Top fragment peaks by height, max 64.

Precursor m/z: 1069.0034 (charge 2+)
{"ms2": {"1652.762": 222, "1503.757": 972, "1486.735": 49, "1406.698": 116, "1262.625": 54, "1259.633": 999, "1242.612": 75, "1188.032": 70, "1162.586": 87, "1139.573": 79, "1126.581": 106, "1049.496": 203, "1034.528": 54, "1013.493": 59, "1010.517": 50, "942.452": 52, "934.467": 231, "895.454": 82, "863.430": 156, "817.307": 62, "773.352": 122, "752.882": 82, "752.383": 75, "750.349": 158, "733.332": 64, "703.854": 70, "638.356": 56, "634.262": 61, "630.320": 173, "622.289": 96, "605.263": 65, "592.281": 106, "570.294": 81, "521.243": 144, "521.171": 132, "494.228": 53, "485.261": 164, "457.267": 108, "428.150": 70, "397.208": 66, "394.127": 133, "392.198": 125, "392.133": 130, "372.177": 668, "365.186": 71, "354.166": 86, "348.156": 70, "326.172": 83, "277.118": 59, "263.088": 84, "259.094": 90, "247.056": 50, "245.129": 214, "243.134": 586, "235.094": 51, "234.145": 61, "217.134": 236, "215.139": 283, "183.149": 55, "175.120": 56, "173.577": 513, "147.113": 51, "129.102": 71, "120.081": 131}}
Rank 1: LEELC[Methylthio]PFPLDALQQEMSK
Reliability: almost certain, 99%
Theoretical neutral mass: 2135.9941 Da
Precursor mass error: -0.9 ppm
Backbone bonds with an ion: 16 of 17
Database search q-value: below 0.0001
From protein: 2-oxoadipate dehydrogenase complex component E1 (Dhtkd1, A2ATU0)
Species: Mus musculus
Measured neutral mass: 2135.992 Da
Fragment assignments: y11 1259.633, y13 1503.757, b3 372.177, b2 243.134, a2 215.139, int PF-CO 217.134, y8 934.467, y14 1652.762, int PF 245.129, y9 1049.496, y11^2 630.320, b4 485.261, y6 750.349, y7 863.430, int C[Methylthio]PF 394.127, int EELC[Methylthio] 521.171, immonium F 120.081, int ELC[Methylthio] 392.133, y12 1406.698, a4 457.267, y5 622.289, int EE 259.094, y10 1162.586, b3-H2O 354.166, int LC[Methylthio] 263.088, int PLD 326.172, y13^2+i 752.882, int PFPLD 570.294, y11-NH3 1242.612, y13^2 752.383, y1-H2O 129.102, y3 365.186, y12^2 703.854, y3-NH3 348.156, int PLDA 397.208, y5-NH3 605.263, y2 234.145, b5 634.262, int PLDALQ 638.356, y4 494.228, y1 147.113, int LC[Methylthio]-CO 235.094, int C[Methylthio]P 247.056, y13-NH3 1486.735

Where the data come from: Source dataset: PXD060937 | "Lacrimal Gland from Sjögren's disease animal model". Sample source (organism): Mus musculus. Conditions of this sample: material: lacrimal gland; strain: BALB/c; health: healthy control; time: 38 weeks of age; extract: urea lysate, S-Trap tryptic digest. The digestion used trypsin. The instrument was Orbitrap Fusion ETD, and the fragmentation method was HCD.